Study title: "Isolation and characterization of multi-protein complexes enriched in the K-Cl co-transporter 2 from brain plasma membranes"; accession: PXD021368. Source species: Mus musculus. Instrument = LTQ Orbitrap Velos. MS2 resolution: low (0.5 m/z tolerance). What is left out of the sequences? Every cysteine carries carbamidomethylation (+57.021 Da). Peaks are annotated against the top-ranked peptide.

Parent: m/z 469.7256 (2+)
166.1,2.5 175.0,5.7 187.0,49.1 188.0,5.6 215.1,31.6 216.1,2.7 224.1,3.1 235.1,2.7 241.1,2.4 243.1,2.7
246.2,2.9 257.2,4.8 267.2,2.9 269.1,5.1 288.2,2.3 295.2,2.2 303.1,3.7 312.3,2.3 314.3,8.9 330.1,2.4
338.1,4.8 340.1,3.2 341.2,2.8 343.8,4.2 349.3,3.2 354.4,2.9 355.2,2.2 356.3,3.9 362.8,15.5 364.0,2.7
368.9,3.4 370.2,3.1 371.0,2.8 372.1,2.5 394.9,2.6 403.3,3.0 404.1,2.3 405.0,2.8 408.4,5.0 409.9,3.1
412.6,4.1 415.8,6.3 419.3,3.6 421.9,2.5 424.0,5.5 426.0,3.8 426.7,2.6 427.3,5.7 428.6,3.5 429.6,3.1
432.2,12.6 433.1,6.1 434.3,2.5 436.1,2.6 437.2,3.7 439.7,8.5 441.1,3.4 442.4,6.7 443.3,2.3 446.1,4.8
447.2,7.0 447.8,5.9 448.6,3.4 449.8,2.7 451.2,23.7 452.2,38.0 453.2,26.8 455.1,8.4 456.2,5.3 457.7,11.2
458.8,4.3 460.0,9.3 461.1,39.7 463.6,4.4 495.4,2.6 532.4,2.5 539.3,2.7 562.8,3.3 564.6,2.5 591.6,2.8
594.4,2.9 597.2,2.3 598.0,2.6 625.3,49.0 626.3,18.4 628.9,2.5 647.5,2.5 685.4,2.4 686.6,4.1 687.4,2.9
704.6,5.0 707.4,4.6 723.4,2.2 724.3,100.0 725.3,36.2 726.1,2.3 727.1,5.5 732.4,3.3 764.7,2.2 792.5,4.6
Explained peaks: 625.3 = y5 | 724.3 = y6 +V | 362.8 = y6++ | 215.1 = b2 +IT | 314.3 = b3 +V | 707.4 = y6-NH3 | 461.1 = precursor-H2O++ | 725.3 = y6 M+1
Proposed sequence: ITVAS[Phospho]DPR (confidence 55%); else TLEPRS[Phospho]R (confidence 15%)
Different peptides fit this precursor.
Measured neutral mass: 937.437 Da